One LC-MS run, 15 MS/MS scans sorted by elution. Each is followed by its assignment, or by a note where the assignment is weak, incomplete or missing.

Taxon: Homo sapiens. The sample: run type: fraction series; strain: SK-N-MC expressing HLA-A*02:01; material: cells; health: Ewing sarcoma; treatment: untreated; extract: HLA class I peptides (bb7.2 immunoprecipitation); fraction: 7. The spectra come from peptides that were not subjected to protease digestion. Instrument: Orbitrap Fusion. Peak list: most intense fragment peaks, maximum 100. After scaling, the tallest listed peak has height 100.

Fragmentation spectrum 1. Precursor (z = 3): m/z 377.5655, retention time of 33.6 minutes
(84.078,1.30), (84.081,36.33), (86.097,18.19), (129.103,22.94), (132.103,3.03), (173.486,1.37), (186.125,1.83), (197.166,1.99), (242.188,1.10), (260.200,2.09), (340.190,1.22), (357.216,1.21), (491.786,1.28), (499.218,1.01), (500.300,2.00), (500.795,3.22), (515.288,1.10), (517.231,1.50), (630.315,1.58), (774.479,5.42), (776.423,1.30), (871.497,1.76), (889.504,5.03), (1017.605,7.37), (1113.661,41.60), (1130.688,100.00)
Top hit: KLDSGKELKI, 0.90
Calculated mass: 1129.6707 Da
Mass error: +3.5 ppm
Bond coverage: 4 of 9
Order not shown by the fragments: K1-L2, S4-L8
Annotated peaks: 84.08 imm K-17; 86.10 imm L/I; 132.10 y1; 242.19 b2; 260.20 y2; 340.19 b3-17; 357.22 b3; 491.79 b9-17^2; 500.30 b9^2; 774.48 y7; 871.50 b8; 889.50 y8; 1130.69 parent

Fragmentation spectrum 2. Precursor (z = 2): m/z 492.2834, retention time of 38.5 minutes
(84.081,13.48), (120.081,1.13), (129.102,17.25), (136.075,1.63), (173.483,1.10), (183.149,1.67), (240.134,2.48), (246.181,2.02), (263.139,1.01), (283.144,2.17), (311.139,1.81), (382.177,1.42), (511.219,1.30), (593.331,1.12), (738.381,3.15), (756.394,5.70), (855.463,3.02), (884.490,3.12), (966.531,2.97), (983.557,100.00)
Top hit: KVYFAEKV, 0.90
Calculated mass: 982.5488 Da
Mass error: +3.5 ppm
Bond coverage: 4 of 7
From protein: Cysteine-rich protein 2 (CRIP2, P52943)
Order not shown by the fragments: F4-E6, K7-V8
Annotated peaks: 84.08 imm K-17; 120.08 imm F; 136.08 imm Y; 246.18 y2; 593.33 y5; 738.38 b6; 756.39 y6; 855.46 y7; 983.56 parent

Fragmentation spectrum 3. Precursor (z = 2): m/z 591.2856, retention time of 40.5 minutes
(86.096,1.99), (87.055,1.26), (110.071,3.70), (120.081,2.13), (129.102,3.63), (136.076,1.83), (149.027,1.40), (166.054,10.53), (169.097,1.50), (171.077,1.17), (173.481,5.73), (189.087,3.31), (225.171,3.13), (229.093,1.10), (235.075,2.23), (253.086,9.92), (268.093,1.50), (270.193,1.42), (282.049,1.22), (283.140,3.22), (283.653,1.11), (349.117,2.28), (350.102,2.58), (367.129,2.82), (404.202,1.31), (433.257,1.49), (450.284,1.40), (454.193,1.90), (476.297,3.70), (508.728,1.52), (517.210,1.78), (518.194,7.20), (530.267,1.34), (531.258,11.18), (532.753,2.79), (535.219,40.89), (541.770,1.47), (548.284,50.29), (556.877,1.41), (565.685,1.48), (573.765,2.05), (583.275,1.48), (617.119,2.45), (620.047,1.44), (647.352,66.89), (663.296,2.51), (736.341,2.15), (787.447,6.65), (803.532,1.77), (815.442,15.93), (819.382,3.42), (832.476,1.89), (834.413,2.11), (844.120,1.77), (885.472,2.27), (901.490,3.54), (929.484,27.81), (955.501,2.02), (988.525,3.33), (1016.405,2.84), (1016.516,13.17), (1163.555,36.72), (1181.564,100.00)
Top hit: RLYDVPANSM[Oxidation], 0.99
Calculated mass: 1180.5547 Da
Mass error: +1.7 ppm
Bond coverage: 7 of 9
From protein: Mitotic checkpoint protein BUB3 (BUB3, O43684)
Order not shown by the fragments: R1-L2, P6-A7
Annotated peaks: 86.10 imm L/I; 87.06 imm N; 136.08 imm Y; 166.05 y1; 169.10 internal PA; 189.09 y2-64; 235.08 y2-18; 253.09 y2; 270.19 b2; 283.14 internal PAN; 349.12 y3-18; 350.10 y3-17; 367.13 y3; 433.26 b3; 517.21 y5-18; 518.19 y5-17; 531.26 b4-17; 535.22 y5; 548.28 b4; 647.35 b5; 787.45 a7; 815.44 b7; 901.49 a8; 929.48 b8; 988.53 a9; 1016.52 b9; 1181.56 parent

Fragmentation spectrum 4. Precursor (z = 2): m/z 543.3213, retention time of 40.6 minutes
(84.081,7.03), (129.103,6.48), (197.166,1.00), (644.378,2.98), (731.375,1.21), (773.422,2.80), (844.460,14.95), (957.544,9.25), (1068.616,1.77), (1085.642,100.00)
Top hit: KLAEAERVGL, 0.90
Calculated mass: 1084.6241 Da
Mass error: +3.7 ppm
Bond coverage: 4 of 9
From protein: DNA topoisomerase 2-alpha (TOP2A, P11388)
Order not shown by the fragments: A5-L10
Annotated peaks: 84.08 imm K-17; 644.38 y6; 773.42 y7; 844.46 y8; 957.54 y9

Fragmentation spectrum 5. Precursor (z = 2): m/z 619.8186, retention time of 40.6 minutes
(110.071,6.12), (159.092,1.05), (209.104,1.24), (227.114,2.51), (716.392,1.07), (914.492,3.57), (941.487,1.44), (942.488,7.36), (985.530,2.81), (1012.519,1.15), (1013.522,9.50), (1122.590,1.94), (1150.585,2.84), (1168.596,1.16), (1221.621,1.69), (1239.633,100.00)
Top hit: GLWRTTPEAHA, 0.60 or something unlisted, 0.40
Annotated peaks: 110.07 imm H; 159.09 imm W; 209.10 y2-18; 227.11 y2; 941.49 b8; 1012.52 b9

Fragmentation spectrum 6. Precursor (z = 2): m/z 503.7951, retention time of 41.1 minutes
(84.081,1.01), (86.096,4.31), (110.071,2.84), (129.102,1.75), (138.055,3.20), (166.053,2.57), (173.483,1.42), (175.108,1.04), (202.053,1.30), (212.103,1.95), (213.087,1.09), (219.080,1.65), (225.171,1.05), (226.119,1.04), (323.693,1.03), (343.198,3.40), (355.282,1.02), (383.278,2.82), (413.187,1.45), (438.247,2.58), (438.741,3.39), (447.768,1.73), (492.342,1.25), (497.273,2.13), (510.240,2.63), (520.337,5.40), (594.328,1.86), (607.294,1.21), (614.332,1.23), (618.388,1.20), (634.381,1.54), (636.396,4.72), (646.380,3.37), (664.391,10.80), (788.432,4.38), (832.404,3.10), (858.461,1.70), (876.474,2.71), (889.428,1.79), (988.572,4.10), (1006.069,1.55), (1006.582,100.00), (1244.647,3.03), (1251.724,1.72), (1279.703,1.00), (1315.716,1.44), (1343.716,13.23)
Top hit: RLLHGSPNL, 0.99
Calculated mass: 1005.5720 Da
Mass error: +3.7 ppm
Bond coverage: 4 of 8
From protein: F-box/LRR-repeat protein 6 (FBXL6, Q8N531)
Order not shown by the fragments: R1-L3, G5-S6, P7-N8
Annotated peaks: 86.10 imm L/I; 110.07 imm H; 323.69 b6-18^2; 343.20 y3; 355.28 a3; 383.28 b3; 438.25 b8^2; 492.34 a4; 520.34 b4; 636.40 a6; 646.38 b6-18; 664.39 b6; 858.46 b8-17; 1006.58 parent

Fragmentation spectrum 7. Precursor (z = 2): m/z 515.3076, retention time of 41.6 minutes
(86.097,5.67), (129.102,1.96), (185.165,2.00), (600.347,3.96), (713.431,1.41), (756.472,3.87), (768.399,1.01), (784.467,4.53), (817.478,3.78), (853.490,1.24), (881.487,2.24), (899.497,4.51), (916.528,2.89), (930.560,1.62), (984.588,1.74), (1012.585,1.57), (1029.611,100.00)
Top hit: RISKDLANI, 0.90
Calculated mass: 1028.5978 Da
Mass error: +2.7 ppm
Bond coverage: 3 of 8
From protein: Complex I assembly factor TIMMDC1, mitochondrial (TIMMDC1, Q9NPL8)
Order not shown by the fragments: R1-D5, N8-I9
Annotated peaks: 86.10 imm L/I; 600.35 b5; 713.43 b6; 756.47 a7; 784.47 b7; 881.49 b8-17; 1029.61 parent

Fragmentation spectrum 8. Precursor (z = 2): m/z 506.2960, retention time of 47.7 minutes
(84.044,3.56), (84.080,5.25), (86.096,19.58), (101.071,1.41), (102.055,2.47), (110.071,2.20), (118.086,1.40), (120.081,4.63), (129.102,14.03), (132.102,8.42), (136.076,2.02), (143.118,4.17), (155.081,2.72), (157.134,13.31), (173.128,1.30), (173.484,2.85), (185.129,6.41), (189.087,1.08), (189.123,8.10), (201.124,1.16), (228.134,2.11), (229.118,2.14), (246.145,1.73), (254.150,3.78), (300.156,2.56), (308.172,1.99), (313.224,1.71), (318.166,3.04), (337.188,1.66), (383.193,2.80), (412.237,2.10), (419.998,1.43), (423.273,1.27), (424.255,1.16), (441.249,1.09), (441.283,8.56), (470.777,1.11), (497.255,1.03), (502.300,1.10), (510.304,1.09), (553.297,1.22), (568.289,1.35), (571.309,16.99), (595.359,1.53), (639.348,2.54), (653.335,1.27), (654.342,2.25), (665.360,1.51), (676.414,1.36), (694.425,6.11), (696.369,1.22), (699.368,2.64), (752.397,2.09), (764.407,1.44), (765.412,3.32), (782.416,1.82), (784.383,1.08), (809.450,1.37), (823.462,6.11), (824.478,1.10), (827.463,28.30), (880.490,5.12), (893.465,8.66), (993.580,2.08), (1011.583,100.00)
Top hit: ALKQPGVEGL, 0.99
Calculated mass: 1010.5760 Da
Mass error: +1.4 ppm
Bond coverage: 8 of 9
From protein: Zinc finger FYVE domain-containing protein 16 (ZFYVE16, Q7Z3T8)
Order not shown by the fragments: P5-G6
Annotated peaks: 84.04 imm E-18; 84.08 imm K-17; 86.10 imm L/I; 101.07 imm Q; 102.06 imm E; 132.10 y1; 155.08 internal PG; 157.13 a2; 185.13 b2; 189.12 y2; 201.12 internal VE-28; 229.12 internal VE; 254.15 internal PGV; 300.16 y3-18; 313.22 b3; 318.17 y3; 383.19 internal PGVE; 412.24 b8^2; 423.27 b4-18; 424.26 b4-17; 441.28 b4; 470.78 y9^2; 553.30 y6-18; 571.31 y6; 595.36 b6; 676.41 b7-18; 694.43 b7; 699.37 y7; 809.45 y8-18; 823.46 b8; 827.46 y8; 880.49 b9; 1011.58 parent

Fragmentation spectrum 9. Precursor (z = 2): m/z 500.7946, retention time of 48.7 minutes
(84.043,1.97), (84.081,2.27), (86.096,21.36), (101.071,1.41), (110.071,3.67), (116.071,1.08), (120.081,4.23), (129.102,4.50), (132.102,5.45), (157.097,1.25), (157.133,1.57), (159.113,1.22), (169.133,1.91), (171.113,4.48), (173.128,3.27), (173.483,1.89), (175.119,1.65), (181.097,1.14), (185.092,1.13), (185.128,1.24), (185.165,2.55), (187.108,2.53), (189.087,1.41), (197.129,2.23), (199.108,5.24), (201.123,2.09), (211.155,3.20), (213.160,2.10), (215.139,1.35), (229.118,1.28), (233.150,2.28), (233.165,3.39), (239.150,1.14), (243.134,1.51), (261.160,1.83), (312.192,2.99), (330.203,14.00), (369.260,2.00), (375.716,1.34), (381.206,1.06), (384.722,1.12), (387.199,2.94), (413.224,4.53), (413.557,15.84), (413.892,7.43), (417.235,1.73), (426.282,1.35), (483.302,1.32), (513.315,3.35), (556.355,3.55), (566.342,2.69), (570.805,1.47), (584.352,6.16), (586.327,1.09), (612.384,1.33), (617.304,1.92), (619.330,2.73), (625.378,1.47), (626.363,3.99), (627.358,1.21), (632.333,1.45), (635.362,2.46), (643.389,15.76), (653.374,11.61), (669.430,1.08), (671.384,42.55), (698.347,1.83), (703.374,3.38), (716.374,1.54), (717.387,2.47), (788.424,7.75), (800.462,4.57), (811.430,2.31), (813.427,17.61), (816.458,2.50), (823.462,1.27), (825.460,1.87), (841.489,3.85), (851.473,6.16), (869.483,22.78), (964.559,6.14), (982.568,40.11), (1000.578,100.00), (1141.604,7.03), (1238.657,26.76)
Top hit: RVLGGTSPTL, 0.99
Calculated mass: 999.5713 Da
Mass error: +3.3 ppm
Bond coverage: 7 of 9
From protein: Transmembrane protein 94 (TMEM94, Q12767)
Order not shown by the fragments: R1-L3
Annotated peaks: 86.10 imm L/I; 132.10 y1; 215.14 y2-18; 233.15 y2; 239.15 b2-17; 312.19 y3-18; 330.20 y3; 369.26 b3; 375.72 b8-18^2; 384.72 b8^2; 417.24 y4; 426.28 b4; 483.30 b5; 556.36 a6; 566.34 b6-18; 584.35 b6; 643.39 a7; 653.37 b7-18; 671.38 b7; 841.49 a9; 851.47 b9-18; 869.48 b9; 1000.58 parent

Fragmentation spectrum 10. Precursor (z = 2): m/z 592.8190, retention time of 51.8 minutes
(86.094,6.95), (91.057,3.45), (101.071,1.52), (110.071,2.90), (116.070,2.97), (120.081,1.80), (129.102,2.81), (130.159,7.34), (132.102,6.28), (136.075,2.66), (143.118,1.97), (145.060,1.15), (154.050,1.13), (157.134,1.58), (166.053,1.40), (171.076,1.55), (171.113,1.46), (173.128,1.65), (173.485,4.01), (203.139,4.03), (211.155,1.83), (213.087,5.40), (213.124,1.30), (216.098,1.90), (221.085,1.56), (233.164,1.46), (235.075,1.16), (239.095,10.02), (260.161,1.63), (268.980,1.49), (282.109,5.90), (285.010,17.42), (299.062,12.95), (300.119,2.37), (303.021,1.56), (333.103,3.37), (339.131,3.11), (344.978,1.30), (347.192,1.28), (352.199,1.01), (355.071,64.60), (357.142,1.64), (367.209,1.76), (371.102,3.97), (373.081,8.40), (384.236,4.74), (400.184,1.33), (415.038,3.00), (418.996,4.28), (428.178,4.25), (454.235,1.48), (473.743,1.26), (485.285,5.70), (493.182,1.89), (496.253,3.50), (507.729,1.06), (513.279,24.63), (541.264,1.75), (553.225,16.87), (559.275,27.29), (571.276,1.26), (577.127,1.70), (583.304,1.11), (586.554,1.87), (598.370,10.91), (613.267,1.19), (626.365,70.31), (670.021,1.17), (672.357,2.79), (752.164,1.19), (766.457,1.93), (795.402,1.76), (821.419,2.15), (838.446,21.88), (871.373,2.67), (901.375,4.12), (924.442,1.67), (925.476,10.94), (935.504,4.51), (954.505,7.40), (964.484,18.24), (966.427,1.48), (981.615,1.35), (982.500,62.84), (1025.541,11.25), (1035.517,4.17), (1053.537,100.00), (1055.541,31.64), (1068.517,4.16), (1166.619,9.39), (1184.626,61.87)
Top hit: RVQELPDSGAL, 0.99
Calculated mass: 1183.6197 Da
Mass error: +3.2 ppm
Bond coverage: 7 of 10
From protein: AP-4 complex subunit beta-1 (AP4B1, Q9Y6B7)
Order not shown by the fragments: R1-Q3, P6-D7
Annotated peaks: 86.09 imm L/I; 101.07 imm Q; 132.10 y1; 145.06 internal SG; 203.14 y2; 213.09 internal PD; 216.10 internal SGA; 260.16 y3; 282.11 internal PDS-18; 300.12 internal PDS; 347.19 y4; 357.14 internal PDSG; 367.21 b3-17; 384.24 b3; 428.18 internal PDSGA; 454.24 b8-18^2; 485.29 a4; 496.25 b4-17; 513.28 b4; 541.26 y6-18; 559.28 y6; 598.37 a5; 626.37 b5; 672.36 y7; 821.42 b7-17; 838.45 b7; 925.48 b8; 954.51 a9; 964.48 b9-18; 982.50 b9; 1025.54 a10; 1035.52 b10-18; 1053.54 b10; 1184.63 parent

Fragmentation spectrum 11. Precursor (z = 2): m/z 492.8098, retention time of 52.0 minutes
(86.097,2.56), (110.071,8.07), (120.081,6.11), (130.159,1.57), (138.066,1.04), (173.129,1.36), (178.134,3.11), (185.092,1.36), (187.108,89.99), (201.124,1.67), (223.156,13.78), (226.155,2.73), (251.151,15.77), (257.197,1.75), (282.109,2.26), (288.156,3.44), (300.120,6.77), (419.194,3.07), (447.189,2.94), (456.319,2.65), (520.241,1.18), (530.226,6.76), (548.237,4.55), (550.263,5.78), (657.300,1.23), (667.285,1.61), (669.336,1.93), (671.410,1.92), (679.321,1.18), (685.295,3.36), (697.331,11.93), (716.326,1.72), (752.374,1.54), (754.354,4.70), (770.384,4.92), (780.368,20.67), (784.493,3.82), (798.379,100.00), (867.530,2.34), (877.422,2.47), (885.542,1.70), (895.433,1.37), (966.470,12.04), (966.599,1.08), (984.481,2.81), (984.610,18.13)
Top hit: VTLSQPKIV, 0.90
Calculated mass: 983.6015 Da
Mass error: +3.6 ppm
Bond coverage: 5 of 8
From protein: Beta-2-microglobulin (B2M, P61769)
Order not shown by the fragments: S4-Q5, P6-I8
Annotated peaks: 86.10 imm L/I; 173.13 a2; 201.12 b2; 456.32 y4; 671.41 y6; 784.49 y7; 867.53 b8; 885.54 y8; 984.61 parent

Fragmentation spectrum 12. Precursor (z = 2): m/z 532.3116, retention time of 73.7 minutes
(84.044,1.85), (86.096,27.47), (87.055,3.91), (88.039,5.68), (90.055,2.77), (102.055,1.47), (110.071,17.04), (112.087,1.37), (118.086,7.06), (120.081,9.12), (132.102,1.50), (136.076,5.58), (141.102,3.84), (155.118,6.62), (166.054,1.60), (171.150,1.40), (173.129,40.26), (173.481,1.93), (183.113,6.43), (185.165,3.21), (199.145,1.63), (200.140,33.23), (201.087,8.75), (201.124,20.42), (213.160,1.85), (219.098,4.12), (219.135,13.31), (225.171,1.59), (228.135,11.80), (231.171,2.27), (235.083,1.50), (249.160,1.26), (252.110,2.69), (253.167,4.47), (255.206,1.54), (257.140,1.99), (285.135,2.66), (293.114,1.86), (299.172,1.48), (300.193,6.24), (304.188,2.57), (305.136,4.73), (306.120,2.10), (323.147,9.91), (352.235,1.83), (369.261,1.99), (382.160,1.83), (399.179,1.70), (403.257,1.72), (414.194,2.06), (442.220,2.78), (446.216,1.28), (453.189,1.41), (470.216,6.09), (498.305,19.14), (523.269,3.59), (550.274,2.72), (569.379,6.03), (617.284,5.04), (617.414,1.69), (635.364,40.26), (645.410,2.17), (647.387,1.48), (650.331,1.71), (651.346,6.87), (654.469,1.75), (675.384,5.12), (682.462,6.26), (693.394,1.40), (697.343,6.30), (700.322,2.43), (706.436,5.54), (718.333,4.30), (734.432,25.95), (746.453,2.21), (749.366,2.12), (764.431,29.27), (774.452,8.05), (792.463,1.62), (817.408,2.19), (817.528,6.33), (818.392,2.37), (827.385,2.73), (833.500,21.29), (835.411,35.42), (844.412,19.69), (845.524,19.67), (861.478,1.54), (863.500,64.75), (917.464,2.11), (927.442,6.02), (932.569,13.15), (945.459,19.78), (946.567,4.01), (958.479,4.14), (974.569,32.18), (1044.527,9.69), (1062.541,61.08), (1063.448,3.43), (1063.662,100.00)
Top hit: SLVLRLYEA, 0.99
Calculated mass: 1062.6073 Da
Mass error: +1.2 ppm
Bond coverage: 7 of 8
From protein: Alpha-mannosidase 2C1 (MAN2C1, Q9NTJ4)
Order not shown by the fragments: S1-L2
Annotated peaks: 84.04 imm E-18; 86.10 imm L/I; 90.06 y1; 102.06 imm E; 112.09 imm R-17; 136.08 imm Y; 173.13 a2; 183.11 b2-18; 201.09 y2-18; 201.12 b2; 219.10 y2; 300.19 b3; 369.26 internal VLR; 382.16 y3; 569.38 b5; 651.35 y5; 654.47 a6; 682.46 b6; 764.43 y6; 817.53 a7; 845.52 b7; 863.50 y7; 946.57 a8; 974.57 b8
Another precursor seems to contribute: NIANHFFTV, charge 2, m/z 531.77; its peaks: 118.09 y1; 219.14 y2; 228.14 b2; 299.17 b3; 550.27 b5; 650.33 y5; 697.34 b6; 835.41 y7; 844.41 b7; 945.46 b8

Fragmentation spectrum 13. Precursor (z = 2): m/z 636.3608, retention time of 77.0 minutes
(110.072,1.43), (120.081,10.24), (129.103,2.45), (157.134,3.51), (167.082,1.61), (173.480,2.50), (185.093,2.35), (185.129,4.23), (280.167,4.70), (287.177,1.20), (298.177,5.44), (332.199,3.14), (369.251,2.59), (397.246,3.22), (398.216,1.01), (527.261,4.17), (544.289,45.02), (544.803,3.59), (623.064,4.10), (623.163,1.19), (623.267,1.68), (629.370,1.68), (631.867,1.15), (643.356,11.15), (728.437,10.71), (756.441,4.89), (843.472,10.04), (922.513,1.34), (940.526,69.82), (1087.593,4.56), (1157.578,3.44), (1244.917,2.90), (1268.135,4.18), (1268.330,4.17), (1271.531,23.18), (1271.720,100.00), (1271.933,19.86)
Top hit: ALFPSLVPGSRGA, 0.99
Calculated mass: 1270.7034 Da
Mass error: +2.9 ppm
Bond coverage: 6 of 12
From protein: Proteasomal ubiquitin receptor ADRM1 (ADRM1, Q16186)
Order not shown by the fragments: A1-L2, P8-A13
Annotated peaks: 120.08 imm F; 157.13 a2; 167.08 internal PS-18; 185.09 internal PS; 185.13 b2; 280.17 internal PSL-18; 298.18 internal PSL; 332.20 b3; 397.25 internal PSLV; 398.22 internal PGSR; 527.26 y6-17; 544.29 y6; 629.37 b6; 643.36 y7; 728.44 b7; 756.44 y8; 843.47 y9; 922.51 y10-18; 940.53 y10; 1087.59 y11; 1271.72 parent

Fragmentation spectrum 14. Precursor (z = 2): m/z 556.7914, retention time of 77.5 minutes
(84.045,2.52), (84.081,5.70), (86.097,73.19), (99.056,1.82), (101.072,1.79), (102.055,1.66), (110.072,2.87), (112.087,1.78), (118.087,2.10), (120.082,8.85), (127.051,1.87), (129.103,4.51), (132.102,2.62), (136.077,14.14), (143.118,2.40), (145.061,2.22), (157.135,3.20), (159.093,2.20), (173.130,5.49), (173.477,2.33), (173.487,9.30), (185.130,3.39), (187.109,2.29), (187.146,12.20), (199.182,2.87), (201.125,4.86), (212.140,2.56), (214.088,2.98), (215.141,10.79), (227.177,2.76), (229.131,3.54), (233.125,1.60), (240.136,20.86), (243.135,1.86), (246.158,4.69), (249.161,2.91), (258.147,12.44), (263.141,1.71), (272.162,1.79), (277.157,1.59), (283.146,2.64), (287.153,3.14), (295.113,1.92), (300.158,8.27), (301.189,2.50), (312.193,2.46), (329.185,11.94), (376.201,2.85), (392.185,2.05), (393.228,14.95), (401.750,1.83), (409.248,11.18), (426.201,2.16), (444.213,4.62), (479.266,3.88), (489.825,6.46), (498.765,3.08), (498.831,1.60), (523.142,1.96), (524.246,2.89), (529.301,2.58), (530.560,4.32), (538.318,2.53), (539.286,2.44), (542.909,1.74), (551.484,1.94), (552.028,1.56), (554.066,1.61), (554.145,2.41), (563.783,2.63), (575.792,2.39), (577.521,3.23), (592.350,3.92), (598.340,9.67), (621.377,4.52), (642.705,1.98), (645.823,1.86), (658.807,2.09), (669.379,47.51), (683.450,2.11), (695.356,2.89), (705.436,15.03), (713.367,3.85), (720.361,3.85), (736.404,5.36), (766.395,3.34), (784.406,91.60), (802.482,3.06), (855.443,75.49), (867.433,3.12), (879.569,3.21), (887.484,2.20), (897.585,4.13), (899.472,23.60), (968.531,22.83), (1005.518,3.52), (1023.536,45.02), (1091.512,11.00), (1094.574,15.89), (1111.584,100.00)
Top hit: GSLADLYFRA, 0.99
Calculated mass: 1111.5662 Da
Mass error: +1.8 ppm
Bond coverage: 7 of 9
From protein: Anaphase-promoting complex subunit 7 (ANAPC7, Q9UJX3)
Order not shown by the fragments: G1-S2, L6-Y7
Annotated peaks: 86.10 imm L/I; 112.09 imm R-17; 120.08 imm F; 127.05 b2-18; 136.08 imm Y; 145.06 b2; 157.14 internal LA-28; 173.13 internal SL-28; 185.13 internal LA; 201.13 internal SL; 229.13 y2-17; 240.14 b3-18; 246.16 y2; 249.16 internal LY-28; 258.15 b3; 272.16 internal SLA; 277.16 internal LY; 300.16 internal LAD; 301.19 a4; 329.19 b4; 376.20 y3-17; 392.19 internal DLY; 393.23 y3; 426.20 b5-18; 444.21 b5; 539.29 b6-18; 669.38 y5; 720.36 b7; 766.40 y6-18; 784.41 y6; 855.44 y7; 867.43 b8; 968.53 y8; 1005.52 b9-18; 1023.54 b9

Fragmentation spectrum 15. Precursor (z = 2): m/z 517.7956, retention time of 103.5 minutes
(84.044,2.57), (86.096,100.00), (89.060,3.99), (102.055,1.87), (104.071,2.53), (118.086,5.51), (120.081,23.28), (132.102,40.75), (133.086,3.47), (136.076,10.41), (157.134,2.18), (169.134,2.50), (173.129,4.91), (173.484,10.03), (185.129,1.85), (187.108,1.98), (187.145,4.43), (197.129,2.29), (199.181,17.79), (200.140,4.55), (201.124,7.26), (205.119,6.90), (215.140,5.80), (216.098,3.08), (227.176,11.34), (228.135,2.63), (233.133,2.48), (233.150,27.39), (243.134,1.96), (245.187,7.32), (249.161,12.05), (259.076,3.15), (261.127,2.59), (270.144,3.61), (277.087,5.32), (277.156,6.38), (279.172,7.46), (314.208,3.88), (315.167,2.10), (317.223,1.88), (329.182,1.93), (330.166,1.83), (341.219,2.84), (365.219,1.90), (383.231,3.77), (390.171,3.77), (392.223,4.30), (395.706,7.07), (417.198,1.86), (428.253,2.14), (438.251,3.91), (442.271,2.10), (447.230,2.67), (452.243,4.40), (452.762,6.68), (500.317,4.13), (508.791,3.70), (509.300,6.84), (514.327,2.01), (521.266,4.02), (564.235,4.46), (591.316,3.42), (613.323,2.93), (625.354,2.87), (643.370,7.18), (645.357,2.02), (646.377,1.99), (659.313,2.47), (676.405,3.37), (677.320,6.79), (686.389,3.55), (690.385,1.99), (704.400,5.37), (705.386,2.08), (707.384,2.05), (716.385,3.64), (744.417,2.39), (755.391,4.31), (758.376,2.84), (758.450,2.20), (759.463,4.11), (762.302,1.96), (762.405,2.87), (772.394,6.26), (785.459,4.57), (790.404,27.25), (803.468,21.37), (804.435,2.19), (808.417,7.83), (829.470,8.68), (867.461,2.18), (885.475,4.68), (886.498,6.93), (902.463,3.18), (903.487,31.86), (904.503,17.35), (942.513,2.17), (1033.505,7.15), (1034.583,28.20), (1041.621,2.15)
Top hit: LLSSLEM[Oxidation]IL, 0.99
Calculated mass: 1033.5729 Da
Mass error: +3.6 ppm
Bond coverage: 6 of 8
From protein: Kinesin-like protein KIF11 (KIF11, P52732)
Order not shown by the fragments: S4-L5
Annotated peaks: 84.04 imm E-18; 86.10 imm L/I; 102.06 imm E; 132.10 y1; 173.13 internal LS-28; 199.18 a2; 201.12 internal LS; 215.14 internal LE-28; 227.18 b2; 233.13 internal M[Oxidation]I-28; 243.13 internal LE; 245.19 y2; 259.08 internal EM[Oxidation]-18; 261.13 internal M[Oxidation]I; 277.09 internal EM[Oxidation]; 314.21 b3; 330.17 internal SLE; 383.23 b4-18; 390.17 internal LEM[Oxidation]; 392.22 y3; 417.20 internal SSLE; 508.79 parent-18^2; 514.33 b5; 521.27 y4; 625.35 b6-18; 643.37 b6; 744.42 y7-64; 762.41 a7; 772.39 b7-18; 790.40 b7; 808.42 y7; 885.48 b8-18; 903.49 b8; 1034.58 parent